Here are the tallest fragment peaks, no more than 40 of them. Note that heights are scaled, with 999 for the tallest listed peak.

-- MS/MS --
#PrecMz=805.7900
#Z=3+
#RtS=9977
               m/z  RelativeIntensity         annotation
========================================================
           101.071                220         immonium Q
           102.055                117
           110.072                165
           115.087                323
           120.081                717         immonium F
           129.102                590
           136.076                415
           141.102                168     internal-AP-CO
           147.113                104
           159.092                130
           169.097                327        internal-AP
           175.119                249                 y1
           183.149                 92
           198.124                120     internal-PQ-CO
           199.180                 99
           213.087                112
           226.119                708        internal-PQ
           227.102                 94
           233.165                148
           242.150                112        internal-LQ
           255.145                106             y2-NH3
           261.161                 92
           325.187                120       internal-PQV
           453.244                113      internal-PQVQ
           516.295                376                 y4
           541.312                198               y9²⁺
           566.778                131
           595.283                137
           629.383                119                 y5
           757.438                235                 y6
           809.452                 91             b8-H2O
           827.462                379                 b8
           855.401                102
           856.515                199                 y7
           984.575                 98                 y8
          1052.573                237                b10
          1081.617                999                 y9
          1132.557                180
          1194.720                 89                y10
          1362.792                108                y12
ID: KALLQDSAPQPALPQVQIPFPR as its M+1 isotope
Confidence in the match: highly likely
Modifications: none | Cleavages seen: 10 of 21 | Observed mass: 2414.348 Da (M+1 peak) | Residues the ladder does not order: K1-A8, P9-Q10, P11-A12, P19-P21

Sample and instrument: Sample organism: Homo sapiens. Sample conditions: material: peripheral blood mononuclear cells; treatment: untreated control; extract: nuclear proteins; method: Q Exactive LC-MS/MS. Proteins were cut into peptides with trypsin. The peptide ions were fragmented by HCD.